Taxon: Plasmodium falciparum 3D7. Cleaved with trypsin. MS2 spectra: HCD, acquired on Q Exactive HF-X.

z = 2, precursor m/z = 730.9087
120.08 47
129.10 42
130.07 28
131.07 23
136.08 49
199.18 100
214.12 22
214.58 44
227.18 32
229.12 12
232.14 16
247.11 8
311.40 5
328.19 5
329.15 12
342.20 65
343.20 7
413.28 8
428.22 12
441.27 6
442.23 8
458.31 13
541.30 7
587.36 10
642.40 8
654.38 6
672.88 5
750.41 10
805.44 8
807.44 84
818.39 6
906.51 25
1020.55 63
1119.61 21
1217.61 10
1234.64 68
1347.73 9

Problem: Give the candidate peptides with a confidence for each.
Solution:
- IIDVNVGYELLGR, probability 99%

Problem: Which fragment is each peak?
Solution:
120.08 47 ?
129.10 42 ?
130.07 28 ?
131.07 23 ?
136.08 49 imm(Y)
199.18 100 a2
214.12 22 int. VN
214.58 44 ?
227.18 32 b2
229.12 12 int. ID
232.14 16 y2
247.11 8 ?
311.40 5 ?
328.19 5 ?
329.15 12 int. DVN
342.20 65 b3
343.20 7 ?
413.28 8 a4
428.22 12 int. DVNV
441.27 6 b4
442.23 8 ?
458.31 13 y4
541.30 7 ?
587.36 10 y5
642.40 8 ?
654.38 6 b6
672.88 5 ?
750.41 10 y6
805.44 8 ?
807.44 84 y7
818.39 6 ?
906.51 25 y8
1020.55 63 y9
1119.61 21 y10
1217.61 10 y11-NH3
1234.64 68 y11
1347.73 9 y12

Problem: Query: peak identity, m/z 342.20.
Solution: m/z 342.20 is b3: the first 3 residues (IID), charge 1+.

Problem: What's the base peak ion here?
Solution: Ion a2 is the peak at m/z 199.18: the first 2 residues (II), charge 1+, minus CO.

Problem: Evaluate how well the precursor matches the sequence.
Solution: Taking 730.9090 as the calculated m/z, the error equals -0.4 ppm.

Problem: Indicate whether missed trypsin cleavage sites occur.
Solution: Missed sites: 0.